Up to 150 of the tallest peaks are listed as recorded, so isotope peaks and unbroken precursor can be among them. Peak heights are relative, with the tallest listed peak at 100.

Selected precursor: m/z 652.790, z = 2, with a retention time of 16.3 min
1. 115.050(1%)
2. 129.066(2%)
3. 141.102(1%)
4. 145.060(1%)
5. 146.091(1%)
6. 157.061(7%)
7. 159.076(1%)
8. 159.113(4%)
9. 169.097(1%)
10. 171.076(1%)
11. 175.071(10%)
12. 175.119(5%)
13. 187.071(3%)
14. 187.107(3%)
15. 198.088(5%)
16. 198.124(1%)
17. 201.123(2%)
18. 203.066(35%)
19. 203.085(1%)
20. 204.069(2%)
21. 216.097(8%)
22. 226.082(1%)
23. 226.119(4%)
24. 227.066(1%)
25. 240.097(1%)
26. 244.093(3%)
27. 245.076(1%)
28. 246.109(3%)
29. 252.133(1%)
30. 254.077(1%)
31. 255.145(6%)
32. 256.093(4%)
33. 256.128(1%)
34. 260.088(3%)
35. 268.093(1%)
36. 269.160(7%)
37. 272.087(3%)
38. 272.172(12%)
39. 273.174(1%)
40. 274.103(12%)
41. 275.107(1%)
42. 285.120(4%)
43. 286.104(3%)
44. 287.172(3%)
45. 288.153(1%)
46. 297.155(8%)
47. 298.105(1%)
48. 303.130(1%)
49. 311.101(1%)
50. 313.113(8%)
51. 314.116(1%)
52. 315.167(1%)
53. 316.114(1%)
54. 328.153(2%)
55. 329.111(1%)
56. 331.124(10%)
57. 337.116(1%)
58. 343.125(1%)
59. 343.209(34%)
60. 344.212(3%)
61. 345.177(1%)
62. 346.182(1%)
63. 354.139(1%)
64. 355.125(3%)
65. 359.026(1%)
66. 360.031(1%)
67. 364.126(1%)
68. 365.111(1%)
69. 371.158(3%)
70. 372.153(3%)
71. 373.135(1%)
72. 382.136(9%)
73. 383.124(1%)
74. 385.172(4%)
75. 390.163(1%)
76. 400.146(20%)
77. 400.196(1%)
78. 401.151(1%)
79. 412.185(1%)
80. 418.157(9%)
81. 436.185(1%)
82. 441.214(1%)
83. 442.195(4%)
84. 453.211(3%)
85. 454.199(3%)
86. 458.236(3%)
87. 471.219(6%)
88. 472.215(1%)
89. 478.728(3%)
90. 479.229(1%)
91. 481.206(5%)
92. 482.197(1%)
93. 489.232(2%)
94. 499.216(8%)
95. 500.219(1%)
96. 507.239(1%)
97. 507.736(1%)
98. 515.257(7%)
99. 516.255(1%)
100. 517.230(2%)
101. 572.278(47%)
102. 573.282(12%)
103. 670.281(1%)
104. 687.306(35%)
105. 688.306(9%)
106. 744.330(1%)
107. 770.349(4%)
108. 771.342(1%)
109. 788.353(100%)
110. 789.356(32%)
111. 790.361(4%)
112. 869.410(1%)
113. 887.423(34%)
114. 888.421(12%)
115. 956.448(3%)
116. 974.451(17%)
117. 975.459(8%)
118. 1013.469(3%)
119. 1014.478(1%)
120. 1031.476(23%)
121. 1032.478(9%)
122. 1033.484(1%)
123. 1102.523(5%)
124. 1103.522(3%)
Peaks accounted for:
y1+ +R: 175.119
y2+ +P: 272.172
y3+ +A: 343.209
y4+ +D: 458.236
y5+ +G: 515.257
y6+ +G: 572.278
y7+ +D: 687.306
y8+ +T: 788.353
y9+ +V: 887.423
y10+ +S: 974.451
y11+ +G: 1031.476
b2+ +SD: 203.066
b3+ +A: 274.103
b4+ +G: 331.124
b5+ +S: 418.157
b6+ +V: 517.230
y2-NH3+: 255.145
y7-NH3+: 670.281
y8-H2O+: 770.349
y9-H2O+: 869.410
y10-H2O+: 956.448
y10-H2O++: 478.728
y11-H2O+: 1013.469
y11-H2O++: 507.239
b3-H2O+: 256.093
b4-H2O+: 313.113
b5-H2O+: 400.146
b6-H2O+: 499.216
a2+: 175.071
a3+: 246.109
a4+: 303.130
a5+: 390.163
a6+: 489.232
internal GG: 115.050
internal AG: 129.066
internal AP-CO: 141.102
internal GS: 145.060
internal DA-CO: 159.076
internal SV-CO: 159.113
internal AP: 169.097
internal DA: 187.071
internal SV: 187.107
internal AGS-H2O: 198.088
internal VT: 201.123
internal AGS: 216.097
internal DAG: 244.093
internal SVT: 288.153
internal AGSV: 315.167
internal GSVT: 345.177
b2+ isotope: 204.069
y2+ isotope: 273.174
b3+ isotope: 275.107
b4-H2O+ isotope: 314.116
y3+ isotope: 344.212
b5-H2O+ isotope: 401.151
y10-H2O++ isotope: 479.229
b6-H2O+ isotope: 500.219
y11-H2O++ isotope: 507.736
y6+ isotope: 573.282
y7+ isotope: 688.306
y8+ isotope: 789.356
y8+ 2nd isotope: 790.361
y9+ isotope: 888.421
y10+ isotope: 975.459
y11-H2O+ isotope: 1014.478
y11+ isotope: 1032.478
y11+ 2nd isotope: 1033.484
Rank 1: SDAGSVTDGGDAPR - 99%
Mods: none
Molecular formula: C50H81N17O24
Backbone bonds with an ion: 12 of 13
Neutral mass: 1303.565 Da
Order not fixed by the main ion series: S1-D2

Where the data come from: The sample: organism: Medusavirus; material: purified virus particles; extract: whole virion proteins, tryptic digest; genome: AP018495. Cleavage enzyme: trypsin. The peptides were measured on Q Exactive Plus.